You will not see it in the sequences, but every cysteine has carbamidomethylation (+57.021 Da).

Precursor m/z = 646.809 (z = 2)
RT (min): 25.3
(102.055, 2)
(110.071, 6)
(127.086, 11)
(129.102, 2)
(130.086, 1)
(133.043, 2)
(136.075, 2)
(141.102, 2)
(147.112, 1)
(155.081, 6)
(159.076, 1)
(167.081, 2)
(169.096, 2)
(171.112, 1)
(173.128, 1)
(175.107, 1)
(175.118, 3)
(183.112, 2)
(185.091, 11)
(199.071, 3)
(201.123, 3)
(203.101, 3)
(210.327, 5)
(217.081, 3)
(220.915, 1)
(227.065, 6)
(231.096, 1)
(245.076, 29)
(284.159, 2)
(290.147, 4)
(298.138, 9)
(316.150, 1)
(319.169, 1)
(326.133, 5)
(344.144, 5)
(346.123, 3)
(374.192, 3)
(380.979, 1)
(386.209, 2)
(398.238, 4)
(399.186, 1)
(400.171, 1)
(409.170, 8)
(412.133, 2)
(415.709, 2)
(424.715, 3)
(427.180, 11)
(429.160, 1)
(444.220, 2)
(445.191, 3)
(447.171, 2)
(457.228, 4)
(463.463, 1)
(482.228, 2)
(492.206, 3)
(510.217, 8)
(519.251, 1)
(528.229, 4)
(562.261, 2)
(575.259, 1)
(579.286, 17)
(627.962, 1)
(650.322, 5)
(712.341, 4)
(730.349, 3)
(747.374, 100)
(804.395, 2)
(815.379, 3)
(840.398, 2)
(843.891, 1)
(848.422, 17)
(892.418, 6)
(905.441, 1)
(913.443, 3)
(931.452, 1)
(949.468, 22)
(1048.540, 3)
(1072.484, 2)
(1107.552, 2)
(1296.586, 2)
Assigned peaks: 102.06 -> a1 | 136.08 -> Imm-Y | 141.10 -> internal-PA-CO | 169.10 -> internal-PA | 173.13 -> internal-VT-CO | 175.11 -> internal-TT-CO | 175.12 -> y1 | 183.11 -> internal-VT-H2O | 185.09 -> internal-TT-H2O | 201.12 -> internal-VT | 203.10 -> internal-TT | 217.08 -> a2 | 227.07 -> b2-H2O | 245.08 -> b2 | 316.15 -> a3 | 319.17 -> y3 | 326.13 -> b3-H2O | 344.14 -> b3 | 374.19 -> y7(2+) | 415.71 -> y8-H2O(2+) | 424.72 -> y8(2+) | 427.18 -> b4-H2O | 445.19 -> b4 | 482.23 -> y4 | 528.23 -> b5-H2O | 562.26 -> y5-NH3 | 579.29 -> y5 | 650.32 -> y6 | 730.35 -> y7-NH3 | 747.37 -> y7 | 848.42 -> y8 | 931.45 -> y9-H2O | 949.47 -> y9 | 1048.54 -> y10
Interpretation: EDVTTPAPYSGR, very high
Modifications: none; Elemental formula: C55H85N15O21; Calculated monoisotopic mass: 1291.6044 Da; Matched intensity: 67%; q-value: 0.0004; Order not shown by the fragments: E1-D2, S10-G11

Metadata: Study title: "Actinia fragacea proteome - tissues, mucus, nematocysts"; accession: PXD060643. The analysed material came from Actinia fragacea. Experimental condition: extract: SDT buffer protein extract, trypsin digest. The digesting enzyme was trypsin. What were the spectra measured on? Q Exactive HF.